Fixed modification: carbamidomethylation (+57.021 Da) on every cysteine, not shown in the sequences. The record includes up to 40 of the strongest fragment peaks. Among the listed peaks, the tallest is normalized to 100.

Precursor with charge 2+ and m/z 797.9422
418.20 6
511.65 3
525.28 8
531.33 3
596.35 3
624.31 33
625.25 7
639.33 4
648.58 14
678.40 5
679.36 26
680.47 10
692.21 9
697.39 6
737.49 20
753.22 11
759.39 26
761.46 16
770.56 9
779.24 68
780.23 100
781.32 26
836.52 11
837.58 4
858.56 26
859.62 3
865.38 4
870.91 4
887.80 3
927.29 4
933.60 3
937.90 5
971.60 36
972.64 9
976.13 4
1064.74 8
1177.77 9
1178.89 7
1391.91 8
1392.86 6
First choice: [Gln->pyro-Glu]-QTSPQVIVDLLDVGK (prob. 0.90)
Modifications: cyclisation to pyroglutamate on the N-terminus; Cleavages seen: 9 of 14; Observed mass: 1593.870 Da
Fragment matches: 418.20 (y4), 531.33 (y5), 759.39 (y7), 858.56 (y8), 971.60 (y9), 648.58 (y12++), 692.21 (y13++), 525.28 (b5), 624.31 (b6), 737.49 (b7), 836.52 (b8), 1064.74 (b10), 1177.77 (b11), 1391.91 (b13), 933.60 (b9-H2O), 596.35 (a6), 625.25 (b6 isotope), 837.58 (b8 isotope), 859.62 (y8 isotope), 972.64 (y9 isotope), 1178.89 (b11 isotope), 1392.86 (b13 isotope)

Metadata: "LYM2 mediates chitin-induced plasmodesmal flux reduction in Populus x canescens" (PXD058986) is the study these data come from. Species of origin: Populus tremula x Populus alba. Experimental condition: strain: INRA 717-1B4; material: leaf; extract: chitin bead affinity pull-down, SDS-PAGE gel slice in-gel tryptic digest. Peptides were produced with trypsin as the protease. Run on LTQ Orbitrap Velos. Fragment tolerance: 0.5 m/z.